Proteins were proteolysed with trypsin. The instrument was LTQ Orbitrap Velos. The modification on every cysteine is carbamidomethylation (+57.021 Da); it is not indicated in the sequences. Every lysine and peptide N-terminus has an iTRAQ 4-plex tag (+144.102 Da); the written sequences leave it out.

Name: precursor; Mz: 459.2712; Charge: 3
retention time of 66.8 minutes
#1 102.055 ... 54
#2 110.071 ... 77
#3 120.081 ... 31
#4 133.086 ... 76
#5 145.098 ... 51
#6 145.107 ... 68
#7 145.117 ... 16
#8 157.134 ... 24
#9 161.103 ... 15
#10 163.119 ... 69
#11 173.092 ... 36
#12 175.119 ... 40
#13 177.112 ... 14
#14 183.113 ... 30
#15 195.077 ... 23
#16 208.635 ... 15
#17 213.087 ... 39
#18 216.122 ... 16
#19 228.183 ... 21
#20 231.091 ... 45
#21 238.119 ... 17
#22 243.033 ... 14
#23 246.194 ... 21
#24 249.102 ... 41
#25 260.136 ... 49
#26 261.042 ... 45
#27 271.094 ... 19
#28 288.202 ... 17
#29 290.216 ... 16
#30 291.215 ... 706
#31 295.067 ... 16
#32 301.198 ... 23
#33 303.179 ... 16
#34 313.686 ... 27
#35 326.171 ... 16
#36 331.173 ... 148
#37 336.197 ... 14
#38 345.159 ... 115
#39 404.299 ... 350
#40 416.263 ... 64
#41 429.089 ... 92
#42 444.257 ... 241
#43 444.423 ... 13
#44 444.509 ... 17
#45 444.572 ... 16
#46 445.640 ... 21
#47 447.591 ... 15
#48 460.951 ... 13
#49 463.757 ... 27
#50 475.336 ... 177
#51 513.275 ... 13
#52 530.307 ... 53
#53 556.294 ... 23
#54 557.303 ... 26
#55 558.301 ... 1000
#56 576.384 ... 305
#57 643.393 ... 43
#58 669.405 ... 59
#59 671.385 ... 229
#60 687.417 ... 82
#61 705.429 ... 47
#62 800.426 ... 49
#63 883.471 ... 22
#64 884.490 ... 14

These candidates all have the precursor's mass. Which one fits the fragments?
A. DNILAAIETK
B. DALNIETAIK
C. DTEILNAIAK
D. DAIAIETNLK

DALNIETAIK (B). In terms of matched b and y ions, the counts are 4 for A, 11 for B, 3 for C and 5 for D.

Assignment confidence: confident, 99%
Fragment ions: 558.301 = b_4 | 291.215 = y_1 | 404.299 = y_2 | 576.384 = y_4 | 444.257 = b_3 | 671.385 = b_5 | 475.336 = y_3 | 331.173 = b_2 | 687.417 = y_5-H2O | 145.107 = tag ion | 416.263 = a_3 | 102.055 = imm E | 530.307 = a_4 | 145.098 = int. TA-CO | 800.426 = b_6 | 260.136 = b_1 | 705.429 = y_5 | 643.393 = a_5 | 173.092 = int. TA | 883.471 = b_7-H2O | 303.179 = a_2